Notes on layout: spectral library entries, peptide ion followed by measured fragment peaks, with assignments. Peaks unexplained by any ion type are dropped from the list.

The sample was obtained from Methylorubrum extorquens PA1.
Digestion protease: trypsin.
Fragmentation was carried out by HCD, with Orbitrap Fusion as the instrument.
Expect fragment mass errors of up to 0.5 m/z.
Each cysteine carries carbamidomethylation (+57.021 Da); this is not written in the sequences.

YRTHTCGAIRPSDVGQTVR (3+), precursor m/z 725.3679
958.74 | 271 y(9)
928.43 | 103 y(17)^2+
861.56 | 150 y(8)
836.61 | 107 b(15)^2+
758.48 | 1000 y(14)^2+ or b(13)^2+
719.44 | 826 parent-18^3+
659.48 | 835 y(6) or b(5)
410.29 | 136 b(6)^2+ or y(11)^3+
175.20 | 102 y(1)
Confidence: 0.98